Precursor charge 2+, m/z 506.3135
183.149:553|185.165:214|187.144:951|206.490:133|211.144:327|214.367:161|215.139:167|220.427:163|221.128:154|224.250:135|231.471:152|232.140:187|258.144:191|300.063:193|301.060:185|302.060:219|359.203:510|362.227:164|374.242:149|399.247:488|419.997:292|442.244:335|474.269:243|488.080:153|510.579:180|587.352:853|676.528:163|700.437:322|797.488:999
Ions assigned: y2 +GR (232.14), y4 +LE (474.27), y5 +L (587.35), y6 +L (700.44), y7 +P (797.49), y7 2+ (399.25), b2 +TI (215.14), a2 (187.14), internal IP-CO (183.15), internal IP (211.14)
First choice: TIPLLLEGR
Confidence: 0.99
Modifications: none | Calculated monoisotopic mass: 1010.6124 Da | Error: +0.0 ppm | Bonds covered: 5 of 8 | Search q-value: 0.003 | Observed mass: 1010.612 Da

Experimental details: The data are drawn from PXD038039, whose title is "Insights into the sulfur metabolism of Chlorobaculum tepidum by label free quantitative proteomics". Sampled organism(s): Chlorobaculum tepidum TLS. Conditions of this sample: material: extracellular sulfur globules; time: 40 hours post incubation. Protease for the digest: trypsin. Which fragmentation method? HCD.